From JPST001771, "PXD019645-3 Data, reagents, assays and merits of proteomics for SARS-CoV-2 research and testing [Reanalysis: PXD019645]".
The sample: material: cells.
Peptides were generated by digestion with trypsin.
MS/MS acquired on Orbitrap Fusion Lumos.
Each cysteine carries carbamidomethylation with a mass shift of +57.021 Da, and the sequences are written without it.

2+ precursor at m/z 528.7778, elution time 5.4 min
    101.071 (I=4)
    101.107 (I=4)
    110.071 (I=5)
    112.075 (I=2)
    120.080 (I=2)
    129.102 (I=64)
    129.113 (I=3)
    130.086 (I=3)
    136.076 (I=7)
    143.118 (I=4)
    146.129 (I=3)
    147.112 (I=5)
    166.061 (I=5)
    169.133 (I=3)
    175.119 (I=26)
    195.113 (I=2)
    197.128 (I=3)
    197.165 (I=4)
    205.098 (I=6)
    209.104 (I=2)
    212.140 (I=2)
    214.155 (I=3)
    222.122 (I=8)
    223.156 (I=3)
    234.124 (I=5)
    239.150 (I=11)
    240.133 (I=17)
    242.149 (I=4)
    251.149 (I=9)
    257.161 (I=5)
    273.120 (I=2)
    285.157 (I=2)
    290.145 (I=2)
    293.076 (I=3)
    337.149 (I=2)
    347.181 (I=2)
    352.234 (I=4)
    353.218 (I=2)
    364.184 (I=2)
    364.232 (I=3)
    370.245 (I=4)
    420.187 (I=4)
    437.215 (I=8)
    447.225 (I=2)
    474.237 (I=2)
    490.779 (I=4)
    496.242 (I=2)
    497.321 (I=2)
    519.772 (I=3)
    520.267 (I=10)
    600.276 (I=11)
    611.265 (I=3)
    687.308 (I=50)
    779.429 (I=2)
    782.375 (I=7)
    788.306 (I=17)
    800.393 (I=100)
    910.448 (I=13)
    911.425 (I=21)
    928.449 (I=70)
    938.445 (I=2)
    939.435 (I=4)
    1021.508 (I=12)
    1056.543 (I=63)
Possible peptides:
  KQLSYFDR (confidence 99%)
Modifications: none; Explained intensity: 70%; Cleavages seen: 7 of 7; Neutral mass: 1055.541 Da; Order not shown by the fragments: none
Peaks accounted for:
101.071	Q immonium
101.107	a1
120.080	F immonium
129.113	R immonium
136.076	Y immonium
175.119	y1
214.155	int(QL-CO)
239.150	b2-H2O
240.133	b2-NH3
242.149	int(QL)
257.161	b2
273.120	y2-NH3
290.145	y2
352.234	b3-H2O
353.218	b3-NH3
364.184	int(LSY)
370.245	b3
420.187	y3-NH3
437.215	y3
519.772	precursor-H2O++
520.267	precursor-NH3++
600.276	y4
687.308	y5
782.375	y6-H2O
800.393	y6
910.448	y7-H2O
911.425	y7-NH3
928.449	y7
1056.543	precursor